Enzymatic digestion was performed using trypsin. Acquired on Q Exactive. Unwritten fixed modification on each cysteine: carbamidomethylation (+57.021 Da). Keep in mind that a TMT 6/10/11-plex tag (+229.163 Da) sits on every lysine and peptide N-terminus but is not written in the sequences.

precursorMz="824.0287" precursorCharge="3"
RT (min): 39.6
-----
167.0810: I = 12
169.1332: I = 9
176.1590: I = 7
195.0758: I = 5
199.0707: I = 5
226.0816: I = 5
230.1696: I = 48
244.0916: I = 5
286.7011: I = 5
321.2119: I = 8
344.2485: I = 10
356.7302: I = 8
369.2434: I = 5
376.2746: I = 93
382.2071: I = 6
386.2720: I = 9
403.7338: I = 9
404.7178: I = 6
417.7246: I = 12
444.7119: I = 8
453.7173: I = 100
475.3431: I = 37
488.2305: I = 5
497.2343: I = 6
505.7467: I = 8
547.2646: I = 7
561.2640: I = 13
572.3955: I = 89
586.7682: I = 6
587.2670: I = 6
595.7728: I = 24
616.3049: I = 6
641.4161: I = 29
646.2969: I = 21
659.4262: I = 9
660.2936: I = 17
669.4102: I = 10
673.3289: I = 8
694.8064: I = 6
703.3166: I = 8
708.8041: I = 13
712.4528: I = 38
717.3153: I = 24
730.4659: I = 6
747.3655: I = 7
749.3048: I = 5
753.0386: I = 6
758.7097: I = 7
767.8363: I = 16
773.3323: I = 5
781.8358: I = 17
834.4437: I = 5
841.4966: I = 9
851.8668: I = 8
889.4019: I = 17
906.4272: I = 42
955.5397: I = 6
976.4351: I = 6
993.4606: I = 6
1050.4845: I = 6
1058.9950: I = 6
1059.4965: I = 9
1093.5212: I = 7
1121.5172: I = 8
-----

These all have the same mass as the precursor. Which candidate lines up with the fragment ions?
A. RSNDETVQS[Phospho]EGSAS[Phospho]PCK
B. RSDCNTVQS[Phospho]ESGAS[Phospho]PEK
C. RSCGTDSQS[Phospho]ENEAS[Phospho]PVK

C fits best. Matched b and y ions stand at 2 for A, 2 for B and 11 for C.

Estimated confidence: confident, 99%
Marked peaks:
mz,ion
226.0816,int. EN-H2O
230.1696,cleaved tag
244.0916,int. EN
286.7011,y3^2
321.2119,y4-H3PO4^2
356.7302,y5-H3PO4^2
376.2746,y1
386.2720,b1
444.7119,b6-H2O^2
453.7173,b6^2
475.3431,y2
488.2305,b7-H2O^2
497.2343,b7^2
561.2640,b8^2
572.3955,y3
595.7728,b9-H3PO4^2
616.3049,b3-NH3
641.4161,y4-H3PO4
660.2936,b10-H3PO4^2
673.3289,b4-NH3
712.4528,y5-H3PO4
717.3153,b11-H3PO4^2
781.8358,b12-H3PO4^2
841.4966,y6-H3PO4
889.4019,b6-NH3
906.4272,b6
955.5397,y7-H3PO4
976.4351,b7-NH3
993.4606,b7
1093.5212,a8
1121.5172,b8